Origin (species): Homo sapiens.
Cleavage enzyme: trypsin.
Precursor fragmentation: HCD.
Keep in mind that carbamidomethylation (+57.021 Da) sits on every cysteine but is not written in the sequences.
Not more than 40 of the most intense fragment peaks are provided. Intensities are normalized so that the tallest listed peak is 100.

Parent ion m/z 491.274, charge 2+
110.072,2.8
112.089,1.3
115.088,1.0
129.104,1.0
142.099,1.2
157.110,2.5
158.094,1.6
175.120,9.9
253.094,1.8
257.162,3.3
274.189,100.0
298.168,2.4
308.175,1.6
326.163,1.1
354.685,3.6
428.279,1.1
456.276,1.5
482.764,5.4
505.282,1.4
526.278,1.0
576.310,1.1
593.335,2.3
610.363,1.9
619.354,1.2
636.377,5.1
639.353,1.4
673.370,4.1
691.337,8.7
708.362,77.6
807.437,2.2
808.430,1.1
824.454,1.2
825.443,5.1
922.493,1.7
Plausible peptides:
  RWIHDVR (prob. 0.99)
Modified residues: none | Formula: C44H68N16O10 | Calculated mass: 980.5304 Da | Organism: Homo sapiens | Neutral mass: 980.533 Da
Assigned peaks:
175.120 → y1
274.189 → y2
526.278 → y4
825.443 → y6
456.276 → b3
593.335 → b4
708.362 → b5
354.685 → b5^2+
807.437 → b6
157.110 → y1-18
158.094 → y1-17
257.162 → y2-17
326.163 → b2-17
576.310 → b4-17
691.337 → b5-17
428.279 → a3
482.764 → parent-17^2+
253.094 → internal HD
110.072 → immonium H
112.089 → immonium R-17